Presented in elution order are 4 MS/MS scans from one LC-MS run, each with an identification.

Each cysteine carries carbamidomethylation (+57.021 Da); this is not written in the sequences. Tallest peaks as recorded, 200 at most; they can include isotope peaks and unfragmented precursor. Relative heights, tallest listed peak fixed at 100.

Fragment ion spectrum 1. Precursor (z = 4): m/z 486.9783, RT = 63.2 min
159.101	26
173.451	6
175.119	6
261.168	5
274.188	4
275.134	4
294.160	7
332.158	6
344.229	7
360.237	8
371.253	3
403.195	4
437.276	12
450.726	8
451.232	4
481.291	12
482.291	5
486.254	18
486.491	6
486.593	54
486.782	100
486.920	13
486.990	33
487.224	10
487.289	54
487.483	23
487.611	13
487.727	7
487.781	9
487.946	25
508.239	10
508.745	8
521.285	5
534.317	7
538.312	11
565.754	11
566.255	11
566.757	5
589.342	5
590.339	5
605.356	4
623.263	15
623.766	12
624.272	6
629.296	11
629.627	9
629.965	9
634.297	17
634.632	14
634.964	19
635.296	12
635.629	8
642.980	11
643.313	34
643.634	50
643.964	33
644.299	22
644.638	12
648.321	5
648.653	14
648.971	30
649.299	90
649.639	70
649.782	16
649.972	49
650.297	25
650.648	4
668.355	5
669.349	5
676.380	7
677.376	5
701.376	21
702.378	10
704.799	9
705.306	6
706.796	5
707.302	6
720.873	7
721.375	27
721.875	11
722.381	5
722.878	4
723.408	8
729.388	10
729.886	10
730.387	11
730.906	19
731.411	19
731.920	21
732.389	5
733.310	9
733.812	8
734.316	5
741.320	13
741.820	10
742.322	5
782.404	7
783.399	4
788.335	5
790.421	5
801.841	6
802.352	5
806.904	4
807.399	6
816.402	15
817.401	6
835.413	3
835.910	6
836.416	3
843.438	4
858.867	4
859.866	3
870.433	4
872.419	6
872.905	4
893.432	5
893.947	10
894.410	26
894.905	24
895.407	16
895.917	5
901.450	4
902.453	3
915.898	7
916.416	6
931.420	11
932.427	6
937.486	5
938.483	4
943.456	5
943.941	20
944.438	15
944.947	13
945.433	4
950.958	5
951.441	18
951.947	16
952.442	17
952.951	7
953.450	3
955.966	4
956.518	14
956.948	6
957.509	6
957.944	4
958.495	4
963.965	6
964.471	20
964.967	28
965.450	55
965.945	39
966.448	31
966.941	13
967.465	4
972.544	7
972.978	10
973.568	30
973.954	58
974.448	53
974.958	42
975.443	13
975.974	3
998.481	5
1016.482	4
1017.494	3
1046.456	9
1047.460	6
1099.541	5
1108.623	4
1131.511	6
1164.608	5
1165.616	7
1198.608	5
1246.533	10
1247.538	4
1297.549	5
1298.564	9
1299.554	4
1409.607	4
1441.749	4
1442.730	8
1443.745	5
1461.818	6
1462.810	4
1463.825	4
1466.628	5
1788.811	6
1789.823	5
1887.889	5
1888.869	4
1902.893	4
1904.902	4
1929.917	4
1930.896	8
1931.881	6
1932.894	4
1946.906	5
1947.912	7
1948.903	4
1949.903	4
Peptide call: VLNHGYDDDNHDYIVR
Chance of being right: 99%
What each peak is: 159.101 -> z1, 175.119 -> y1, 274.188 -> y2, 344.229 -> c3, 371.253 -> z3, 450.726 -> z7++, 481.291 -> c4, 482.291 -> c4 13C, 508.239 -> z8++, 508.745 -> z8++ 13C, 534.317 -> z4, 538.312 -> c5, 565.754 -> z9++, 566.255 -> z9++ 13C, 566.757 -> z9++ 13C2, 623.263 -> z10++, 623.766 -> z10++ 13C, 624.272 -> z10++ 13C2, 648.971 -> p+++, 701.376 -> c6, 702.378 -> c6 13C, 704.799 -> z11++, 705.306 -> z11++ 13C, 706.796 -> c12++, 707.302 -> c12++ 13C, 733.310 -> z12++, 733.812 -> z12++ 13C, 734.316 -> z12++ 13C2, 788.335 -> c13++, 801.841 -> z13++, 816.402 -> c7, 817.401 -> c7 13C, 858.867 -> z14++, 894.410 -> c15++, 894.905 -> c15++ 13C, 895.407 -> c15++ 13C2, 895.917 -> c15++ 13C3, 901.450 -> z7+H, 902.453 -> z7+H 13C, 931.420 -> c8, 932.427 -> c8 13C, 1016.482 -> z8+H, 1017.494 -> z8+H 13C, 1046.456 -> c9, 1047.460 -> c9 13C, 1131.511 -> z9+H, 1246.533 -> z10+H, 1247.538 -> z10+H 13C, 1297.549 -> c11, 1409.607 -> z11+H, 1466.628 -> z12+H

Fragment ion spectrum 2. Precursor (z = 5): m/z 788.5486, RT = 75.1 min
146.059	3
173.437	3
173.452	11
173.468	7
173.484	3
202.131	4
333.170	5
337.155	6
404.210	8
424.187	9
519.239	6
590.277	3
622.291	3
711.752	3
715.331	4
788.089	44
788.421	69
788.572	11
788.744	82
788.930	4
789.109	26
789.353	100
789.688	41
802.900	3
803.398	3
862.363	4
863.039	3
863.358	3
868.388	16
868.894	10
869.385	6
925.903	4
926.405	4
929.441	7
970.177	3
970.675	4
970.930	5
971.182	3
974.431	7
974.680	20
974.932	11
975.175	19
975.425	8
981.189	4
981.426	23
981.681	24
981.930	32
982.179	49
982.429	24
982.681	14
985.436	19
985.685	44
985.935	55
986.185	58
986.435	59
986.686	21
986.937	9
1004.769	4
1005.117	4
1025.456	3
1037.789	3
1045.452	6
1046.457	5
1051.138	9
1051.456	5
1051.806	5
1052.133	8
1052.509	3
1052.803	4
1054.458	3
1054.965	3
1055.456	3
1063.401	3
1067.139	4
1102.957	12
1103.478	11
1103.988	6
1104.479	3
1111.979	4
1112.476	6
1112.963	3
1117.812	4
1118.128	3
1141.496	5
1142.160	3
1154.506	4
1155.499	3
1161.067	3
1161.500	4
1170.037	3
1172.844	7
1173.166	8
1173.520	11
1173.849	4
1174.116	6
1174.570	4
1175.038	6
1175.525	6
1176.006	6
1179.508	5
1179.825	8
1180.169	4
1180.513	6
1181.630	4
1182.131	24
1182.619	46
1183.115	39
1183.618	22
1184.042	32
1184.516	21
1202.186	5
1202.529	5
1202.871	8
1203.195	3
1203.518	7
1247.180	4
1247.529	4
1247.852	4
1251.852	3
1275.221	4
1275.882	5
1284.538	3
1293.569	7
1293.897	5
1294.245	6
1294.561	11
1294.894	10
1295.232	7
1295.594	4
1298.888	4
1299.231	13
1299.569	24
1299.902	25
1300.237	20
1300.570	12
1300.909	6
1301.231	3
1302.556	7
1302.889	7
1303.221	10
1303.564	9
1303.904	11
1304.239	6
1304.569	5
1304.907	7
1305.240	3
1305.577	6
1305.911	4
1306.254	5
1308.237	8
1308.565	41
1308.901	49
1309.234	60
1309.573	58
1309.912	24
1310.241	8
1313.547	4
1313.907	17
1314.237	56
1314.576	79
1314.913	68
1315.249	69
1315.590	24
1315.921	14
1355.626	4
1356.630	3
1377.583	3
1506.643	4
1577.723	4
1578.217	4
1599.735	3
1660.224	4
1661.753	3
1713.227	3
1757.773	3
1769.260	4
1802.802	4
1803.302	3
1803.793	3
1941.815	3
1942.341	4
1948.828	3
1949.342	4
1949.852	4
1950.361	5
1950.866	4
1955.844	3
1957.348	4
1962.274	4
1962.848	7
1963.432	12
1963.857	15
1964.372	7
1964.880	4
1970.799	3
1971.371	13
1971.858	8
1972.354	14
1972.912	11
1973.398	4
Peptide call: TAM(+15.99)STPHVAEPAENEHDEQDENGAEASAELRADAMAK
Chance of being right: 90%
What each peak is: 202.131 -> z2, 333.170 -> z3, 337.155 -> c3, 404.210 -> z4, 424.187 -> c4, 519.239 -> z5, 590.277 -> z6, 622.291 -> c6, 862.363 -> z24+++, 868.388 -> c16++, 868.894 -> c16++ 13C, 925.903 -> c17++, 926.405 -> c17++ 13C, 929.441 -> c9, 985.436 -> p++++, 985.685 -> p++++ 13C, 985.935 -> p++++ 13C2, 986.185 -> p++++ 13C3, 1045.452 -> z20++, 1054.458 -> c19++, 1054.965 -> c19++ 13C, 1102.957 -> z21++, 1111.979 -> c20++, 1112.476 -> c20++ 13C, 1172.844 -> z33+++, 1179.508 -> c33+++, 1355.626 -> c13, 1356.630 -> c13 13C

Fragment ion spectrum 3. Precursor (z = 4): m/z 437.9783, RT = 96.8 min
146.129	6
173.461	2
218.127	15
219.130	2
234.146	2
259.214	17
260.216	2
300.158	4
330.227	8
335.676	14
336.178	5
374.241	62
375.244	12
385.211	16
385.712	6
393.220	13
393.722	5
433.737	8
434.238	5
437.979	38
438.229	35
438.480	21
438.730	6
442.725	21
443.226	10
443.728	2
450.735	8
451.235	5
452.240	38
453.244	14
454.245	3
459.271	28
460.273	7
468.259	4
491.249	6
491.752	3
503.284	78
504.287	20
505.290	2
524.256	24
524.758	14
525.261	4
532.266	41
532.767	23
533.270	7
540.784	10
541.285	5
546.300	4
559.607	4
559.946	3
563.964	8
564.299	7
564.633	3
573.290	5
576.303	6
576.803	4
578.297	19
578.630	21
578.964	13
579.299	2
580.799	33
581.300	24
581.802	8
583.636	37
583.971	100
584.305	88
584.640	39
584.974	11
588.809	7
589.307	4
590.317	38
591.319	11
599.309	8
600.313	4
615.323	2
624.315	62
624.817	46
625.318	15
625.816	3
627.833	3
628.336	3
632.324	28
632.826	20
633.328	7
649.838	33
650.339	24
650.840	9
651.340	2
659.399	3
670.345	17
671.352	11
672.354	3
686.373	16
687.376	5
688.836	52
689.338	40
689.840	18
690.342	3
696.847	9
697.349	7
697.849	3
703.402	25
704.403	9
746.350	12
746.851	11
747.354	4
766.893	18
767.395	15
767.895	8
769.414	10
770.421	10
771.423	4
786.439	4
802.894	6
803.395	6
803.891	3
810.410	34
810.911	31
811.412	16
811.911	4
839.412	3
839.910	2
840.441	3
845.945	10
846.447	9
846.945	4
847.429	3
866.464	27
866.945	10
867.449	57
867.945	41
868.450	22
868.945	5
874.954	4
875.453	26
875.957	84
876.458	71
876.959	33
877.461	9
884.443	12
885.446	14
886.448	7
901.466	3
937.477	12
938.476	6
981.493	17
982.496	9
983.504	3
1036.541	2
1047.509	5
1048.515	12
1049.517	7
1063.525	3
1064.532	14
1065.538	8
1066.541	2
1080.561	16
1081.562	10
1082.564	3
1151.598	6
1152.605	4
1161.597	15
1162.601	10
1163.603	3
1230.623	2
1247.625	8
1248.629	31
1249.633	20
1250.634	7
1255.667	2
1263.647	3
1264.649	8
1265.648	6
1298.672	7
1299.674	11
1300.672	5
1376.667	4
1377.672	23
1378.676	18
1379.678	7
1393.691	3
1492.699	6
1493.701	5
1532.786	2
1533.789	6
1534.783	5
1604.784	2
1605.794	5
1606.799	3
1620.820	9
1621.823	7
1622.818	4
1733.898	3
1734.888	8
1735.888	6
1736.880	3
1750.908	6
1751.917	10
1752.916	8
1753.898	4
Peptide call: KLDESIYDVAFHPSK
Chance of being right: 99%
What each peak is: 146.129 -> c1, 218.127 -> z2, 219.130 -> z2 13C, 234.146 -> y2, 259.214 -> c2, 260.216 -> c2 13C, 300.158 -> z5++, 335.676 -> z6++, 336.178 -> z6++ 13C, 374.241 -> c3, 375.244 -> c3 13C, 385.211 -> z7++, 385.712 -> z7++ 13C, 433.737 -> c7++, 434.238 -> c7++ 13C, 437.979 -> p++++, 438.229 -> p++++ 13C, 438.480 -> p++++ 13C2, 438.730 -> p++++ 13C3, 442.725 -> z8++, 443.226 -> z8++ 13C, 443.728 -> z8++ 13C2, 452.240 -> z4, 453.244 -> z4+H, 454.245 -> z4+H 13C, 468.259 -> y4, 491.249 -> c8++, 491.752 -> c8++ 13C, 503.284 -> c4, 504.287 -> c4 13C, 505.290 -> c4 13C2, 524.256 -> z9++, 524.758 -> z9++ 13C, 525.261 -> z9++ 13C2, 540.784 -> c9++, 541.285 -> c9++ 13C, 583.636 -> p+++, 589.307 -> c5-H, 590.317 -> c5, 591.319 -> c5 13C, 599.309 -> z5, 600.313 -> z5+H, 624.315 -> z11++, 624.817 -> z11++ 13C, 625.318 -> z11++ 13C2, 625.816 -> z11++ 13C3, 649.838 -> c11++, 650.339 -> c11++ 13C, 650.840 -> c11++ 13C2, 651.340 -> c11++ 13C3, 670.345 -> z6, 671.352 -> z6+H, 672.354 -> z6+H 13C, 688.836 -> z12++, 689.338 -> z12++ 13C, 689.840 -> z12++ 13C2, 690.342 -> z12++ 13C3, 703.402 -> c6, 704.403 -> c6 13C, 746.350 -> z13++, 746.851 -> z13++ 13C, 747.354 -> z13++ 13C2, 766.893 -> c13++, 767.395 -> c13++ 13C, 767.895 -> c13++ 13C2, 769.414 -> z7, 770.421 -> z7+H, 771.423 -> z7+H 13C, 802.894 -> z14++, 803.395 -> z14++ 13C, 803.891 -> z14++ 13C2, 810.410 -> c14++, 810.911 -> c14++ 13C, 811.412 -> c14++ 13C2, 811.911 -> c14++ 13C3, 874.954 -> p++, 884.443 -> z8, 885.446 -> z8+H, 886.448 -> z8+H 13C, 981.493 -> c8, 982.496 -> c8 13C, 983.504 -> c8 13C2, 1047.509 -> z9, 1048.515 -> z9+H, 1049.517 -> z9+H 13C, 1063.525 -> y9, 1080.561 -> c9, 1081.562 -> c9 13C, 1082.564 -> c9 13C2, 1151.598 -> c10, 1152.605 -> c10 13C, 1161.597 -> z10+H, 1162.601 -> z10+H 13C, 1163.603 -> z10+H 13C2, 1247.625 -> z11, 1248.629 -> z11+H, 1249.633 -> z11+H 13C, 1250.634 -> z11+H 13C2, 1263.647 -> y11, 1298.672 -> c11, 1299.674 -> c11 13C, 1300.672 -> c11 13C2, 1376.667 -> z12, 1377.672 -> z12+H, 1378.676 -> z12+H 13C, 1379.678 -> z12+H 13C2, 1492.699 -> z13+H, 1493.701 -> z13+H 13C, 1532.786 -> c13, 1604.784 -> z14, 1605.794 -> z14+H, 1606.799 -> z14+H 13C

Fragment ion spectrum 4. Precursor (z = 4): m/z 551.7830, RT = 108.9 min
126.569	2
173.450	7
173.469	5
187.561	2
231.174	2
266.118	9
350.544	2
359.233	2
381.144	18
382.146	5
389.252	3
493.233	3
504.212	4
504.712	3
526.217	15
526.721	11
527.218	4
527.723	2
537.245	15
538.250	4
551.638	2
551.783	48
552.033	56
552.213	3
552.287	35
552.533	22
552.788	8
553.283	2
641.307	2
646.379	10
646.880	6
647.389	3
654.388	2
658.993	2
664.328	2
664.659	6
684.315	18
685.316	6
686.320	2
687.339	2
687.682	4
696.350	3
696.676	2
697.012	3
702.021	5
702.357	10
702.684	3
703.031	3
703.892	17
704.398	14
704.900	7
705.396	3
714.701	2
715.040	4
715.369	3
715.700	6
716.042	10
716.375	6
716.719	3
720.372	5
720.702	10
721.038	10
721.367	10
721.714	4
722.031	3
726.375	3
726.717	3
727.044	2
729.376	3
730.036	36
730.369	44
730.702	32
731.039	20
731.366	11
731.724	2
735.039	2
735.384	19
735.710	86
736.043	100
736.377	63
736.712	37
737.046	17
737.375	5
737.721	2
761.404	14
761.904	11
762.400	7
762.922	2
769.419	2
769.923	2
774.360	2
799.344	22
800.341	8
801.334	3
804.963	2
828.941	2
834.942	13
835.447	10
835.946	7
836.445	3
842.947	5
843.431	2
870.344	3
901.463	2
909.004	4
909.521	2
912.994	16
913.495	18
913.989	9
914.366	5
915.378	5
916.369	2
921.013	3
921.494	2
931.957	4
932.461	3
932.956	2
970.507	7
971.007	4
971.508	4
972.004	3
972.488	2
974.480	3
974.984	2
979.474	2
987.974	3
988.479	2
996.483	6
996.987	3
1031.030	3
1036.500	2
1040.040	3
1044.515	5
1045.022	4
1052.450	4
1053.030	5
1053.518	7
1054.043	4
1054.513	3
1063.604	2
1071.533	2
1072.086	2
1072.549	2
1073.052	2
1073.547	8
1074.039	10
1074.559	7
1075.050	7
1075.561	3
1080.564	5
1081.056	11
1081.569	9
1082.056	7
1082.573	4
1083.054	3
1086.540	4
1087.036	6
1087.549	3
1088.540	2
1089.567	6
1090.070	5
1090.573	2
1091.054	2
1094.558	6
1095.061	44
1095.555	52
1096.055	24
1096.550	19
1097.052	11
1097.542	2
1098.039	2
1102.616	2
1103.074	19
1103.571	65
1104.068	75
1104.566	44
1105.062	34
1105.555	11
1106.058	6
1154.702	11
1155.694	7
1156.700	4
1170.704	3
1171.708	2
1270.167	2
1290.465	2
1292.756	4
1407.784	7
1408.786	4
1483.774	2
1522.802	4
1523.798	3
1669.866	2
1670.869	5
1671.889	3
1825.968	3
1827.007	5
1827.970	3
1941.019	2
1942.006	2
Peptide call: TM(+15.99)DRFDDHKGPTITLTQIV
Chance of being right: 99%
What each peak is: 266.118 -> c2, 381.144 -> c3, 382.146 -> c3 13C, 526.217 -> c8++, 526.721 -> c8++ 13C, 537.245 -> c4, 538.250 -> c4 13C, 551.783 -> p++++, 552.033 -> p++++ 13C, 552.287 -> p++++ 13C2, 552.533 -> p++++ 13C3, 646.379 -> z12++, 646.880 -> z12++ 13C, 664.328 -> c17+++, 664.659 -> c17+++ 13C, 684.315 -> c5, 685.316 -> c5 13C, 686.320 -> c5 13C2, 696.350 -> z18+++, 702.021 -> c18+++, 702.357 -> c18+++ 13C, 703.892 -> z13++, 704.398 -> z13++ 13C, 704.900 -> z13++ 13C2, 705.396 -> z13++ 13C3, 761.404 -> z14++, 761.904 -> z14++ 13C, 762.400 -> z14++ 13C2, 799.344 -> c6, 800.341 -> c6 13C, 834.942 -> z15++, 835.447 -> z15++ 13C, 835.946 -> z15++ 13C2, 836.445 -> z15++ 13C3, 912.994 -> z16++, 913.495 -> z16++ 13C, 913.989 -> z16++ 13C2, 914.366 -> c7, 915.378 -> c7 13C, 931.957 -> c16++, 932.461 -> c16++ 13C, 932.956 -> c16++ 13C2, 970.507 -> z17++, 971.007 -> z17++ 13C, 971.508 -> z17++ 13C2, 972.004 -> z17++ 13C3, 1154.702 -> z11, 1155.694 -> z11+H, 1156.700 -> z11+H 13C, 1170.704 -> y11, 1171.708 -> y11 13C, 1292.756 -> z12+H, 1407.784 -> z13+H, 1408.786 -> z13+H 13C, 1941.019 -> z17+H, 1942.006 -> z17+H 13C

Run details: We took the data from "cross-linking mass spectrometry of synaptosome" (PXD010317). Species: Mus musculus. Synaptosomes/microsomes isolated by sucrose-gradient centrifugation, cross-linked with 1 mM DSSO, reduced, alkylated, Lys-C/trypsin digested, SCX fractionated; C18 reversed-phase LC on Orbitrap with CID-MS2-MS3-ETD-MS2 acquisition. Conditions of this sample: run type: fraction series; strain: C57BL/6; material: cerebellum; extract: synaptosome fraction; treatment: DSSO cross-linking; fraction: SCX fraction 19. The sample was digested using trypsin. Instrument used: LTQ Orbitrap Elite. Fragmentation used: ETD.